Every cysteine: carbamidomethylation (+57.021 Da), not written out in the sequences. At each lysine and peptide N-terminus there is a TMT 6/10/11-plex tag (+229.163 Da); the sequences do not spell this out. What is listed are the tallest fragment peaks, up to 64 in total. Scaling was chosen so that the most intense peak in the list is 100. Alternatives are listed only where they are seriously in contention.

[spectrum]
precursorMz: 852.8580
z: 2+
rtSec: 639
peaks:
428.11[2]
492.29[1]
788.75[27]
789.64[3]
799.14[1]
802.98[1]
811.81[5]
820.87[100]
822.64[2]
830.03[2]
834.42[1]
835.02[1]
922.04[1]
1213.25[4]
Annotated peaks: {"1213.25": "y11"}
Leading candidate: M(ox)DGSM(ox)PSEMESSR [50%] or M(ox)DGSMPSEM(ox)ESSR [10%]
The fragments leave the site open.

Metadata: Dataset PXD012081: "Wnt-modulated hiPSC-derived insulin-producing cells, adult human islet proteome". The sample is from Homo sapiens. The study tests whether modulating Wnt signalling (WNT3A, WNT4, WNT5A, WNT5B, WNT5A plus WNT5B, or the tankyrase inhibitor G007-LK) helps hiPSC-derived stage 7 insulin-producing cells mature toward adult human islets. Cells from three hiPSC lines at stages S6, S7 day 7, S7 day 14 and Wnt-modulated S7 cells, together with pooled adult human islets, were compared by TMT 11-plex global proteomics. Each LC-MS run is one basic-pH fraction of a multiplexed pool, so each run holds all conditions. Experimental condition: run type: fraction series; material: hiPSC-derived pancreatic endocrine cells and adult pancreatic islets (mixed in TMT pool); extract: basic pH reversed-phase peptide fraction. For digestion, trypsin was used. These are CID spectra acquired on Orbitrap Fusion. Fragments were measured at unit resolution, so match them within 0.5 m/z.